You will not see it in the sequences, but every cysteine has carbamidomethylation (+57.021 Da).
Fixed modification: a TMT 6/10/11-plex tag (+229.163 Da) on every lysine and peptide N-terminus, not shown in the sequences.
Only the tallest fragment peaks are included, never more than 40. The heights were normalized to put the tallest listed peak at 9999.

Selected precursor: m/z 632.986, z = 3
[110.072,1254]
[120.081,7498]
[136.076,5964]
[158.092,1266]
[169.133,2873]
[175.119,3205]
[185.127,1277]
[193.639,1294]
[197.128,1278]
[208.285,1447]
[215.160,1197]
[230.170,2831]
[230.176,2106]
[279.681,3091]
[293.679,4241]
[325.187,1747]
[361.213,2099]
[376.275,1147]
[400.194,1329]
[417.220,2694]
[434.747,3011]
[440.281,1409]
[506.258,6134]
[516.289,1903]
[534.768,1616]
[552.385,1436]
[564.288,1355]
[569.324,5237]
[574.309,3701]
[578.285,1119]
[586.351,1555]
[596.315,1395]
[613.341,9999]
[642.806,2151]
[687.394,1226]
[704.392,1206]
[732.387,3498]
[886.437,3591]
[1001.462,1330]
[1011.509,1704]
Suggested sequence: RAEYFDGSEPVQNR
How sure: almost certain
Formula: C79[13C]4H126N23[15N]O27 | Share of listed intensity explained: 76% | Protein: Pre-mRNA-splicing factor SYF1 (XAB2, Q9HCS7) | Location: 466-479 | Taxon: Homo sapiens | Precursor neutral mass: 1895.936 Da
Assignments: 175.12 [y1] | 417.22 [y3] | 516.29 [y4] | 613.34 [y5] | 886.44 [y8] | 1001.46 [y9] | 193.64 [b1++] | 586.35 [b3] | 293.68 [b3++] | 1011.51 [b6] | 506.26 [b6++] | 534.77 [b7++] | 578.29 [b8++] | 642.81 [b9++] | 158.09 [y1-NH3] | 400.19 [y3-NH3] | 596.32 [y5-NH3] | 440.28 [b2-NH3] | 569.32 [b3-NH3] | 732.39 [b4-NH3] | 169.13 [int. PV-CO] | 197.13 [int. PV] | 325.19 [int. PVQ] | 120.08 [Imm-F] | 136.08 [Imm-Y] | 230.17 [intact tag]

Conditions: The sample analysed here came from Homo sapiens. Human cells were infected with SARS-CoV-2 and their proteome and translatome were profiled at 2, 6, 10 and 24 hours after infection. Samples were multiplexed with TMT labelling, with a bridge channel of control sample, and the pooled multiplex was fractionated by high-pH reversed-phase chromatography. The sample: run type: fraction series; material: cells; fraction: 2. The proteins were cleaved with trypsin. Fragmentation: HCD; instrument: Q Exactive HF.